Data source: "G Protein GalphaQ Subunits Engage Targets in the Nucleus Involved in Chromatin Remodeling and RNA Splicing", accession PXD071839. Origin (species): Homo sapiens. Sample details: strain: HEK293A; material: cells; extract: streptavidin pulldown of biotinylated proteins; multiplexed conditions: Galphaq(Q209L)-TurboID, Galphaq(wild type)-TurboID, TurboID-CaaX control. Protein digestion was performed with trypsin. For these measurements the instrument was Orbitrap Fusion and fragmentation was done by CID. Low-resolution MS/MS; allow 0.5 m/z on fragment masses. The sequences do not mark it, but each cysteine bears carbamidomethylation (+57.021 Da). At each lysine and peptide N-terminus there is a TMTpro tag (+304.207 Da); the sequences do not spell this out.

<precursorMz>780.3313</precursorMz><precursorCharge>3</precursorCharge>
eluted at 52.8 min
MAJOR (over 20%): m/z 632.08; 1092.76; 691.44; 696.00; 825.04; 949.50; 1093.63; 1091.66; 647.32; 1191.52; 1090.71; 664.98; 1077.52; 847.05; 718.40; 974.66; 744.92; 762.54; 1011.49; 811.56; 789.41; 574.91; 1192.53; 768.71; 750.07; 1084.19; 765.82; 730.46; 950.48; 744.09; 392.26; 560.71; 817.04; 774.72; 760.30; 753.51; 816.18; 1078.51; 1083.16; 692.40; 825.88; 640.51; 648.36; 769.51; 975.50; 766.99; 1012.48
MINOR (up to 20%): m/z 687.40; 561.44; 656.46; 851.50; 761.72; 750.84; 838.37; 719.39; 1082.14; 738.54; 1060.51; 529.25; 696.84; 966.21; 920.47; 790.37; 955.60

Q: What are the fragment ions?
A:
y6: 647.32
y7: 718.40
y8: 789.41
y9: 949.50
y10: 1077.52
y11: 1191.52
y12++: 664.98
y13++: 744.92
y14++: 825.04
y17++: 974.66
b1: 392.26
b4: 691.44
b5: 851.50
b6: 1011.49
b7++: 574.91
b8++: 632.08
b9++: 696.00
b11++: 811.56
b12++: 847.05
b14++: 955.60
b17++: 1083.16
y10-NH3: 1060.51
p-H2O+++: 774.72
y6 isotope: 648.36
b4 isotope: 692.40
y7 isotope: 719.39
y8 isotope: 790.37
y9 isotope: 950.48
b6 isotope: 1012.48
y10 isotope: 1078.51
y11 isotope: 1192.53

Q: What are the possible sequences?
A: SPSDCCHNQCAAGCTGPR (firm)